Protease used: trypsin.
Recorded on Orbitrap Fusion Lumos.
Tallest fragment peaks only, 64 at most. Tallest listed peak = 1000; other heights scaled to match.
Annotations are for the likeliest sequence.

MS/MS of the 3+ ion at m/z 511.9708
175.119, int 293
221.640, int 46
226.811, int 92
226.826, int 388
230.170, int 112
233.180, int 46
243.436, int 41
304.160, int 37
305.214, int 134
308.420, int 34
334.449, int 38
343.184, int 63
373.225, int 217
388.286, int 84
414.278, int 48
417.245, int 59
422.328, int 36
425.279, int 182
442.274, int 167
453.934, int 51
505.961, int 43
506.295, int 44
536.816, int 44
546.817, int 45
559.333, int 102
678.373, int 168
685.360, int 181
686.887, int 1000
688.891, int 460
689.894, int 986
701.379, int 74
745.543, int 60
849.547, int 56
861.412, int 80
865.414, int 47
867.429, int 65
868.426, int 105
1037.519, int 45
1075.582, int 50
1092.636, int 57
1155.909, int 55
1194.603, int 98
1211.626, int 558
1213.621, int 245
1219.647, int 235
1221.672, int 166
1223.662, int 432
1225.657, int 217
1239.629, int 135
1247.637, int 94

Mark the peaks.
175.119: y(1) +R; 304.160: y(2) +E; 417.245: y(3) +I; 849.547: y(4) +K[TMTpro]; 425.279: y(4)²⁺; 1092.636: y(6) +QD; 546.817: y(6)²⁺; 442.274: b(1) +[TMTpro]-H; 221.640: b(1)²⁺; 685.360: b(3) +QD; 343.184: b(3)²⁺; 559.333: b(4)²⁺ +K[TMTpro]; 414.278: a(1); 505.961: parent-H2O³⁺; 506.295: parent-NH3³⁺; 305.214: tag ion

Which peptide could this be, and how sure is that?
- [TMTpro]-HQDK[TMTpro]IER - fairly confident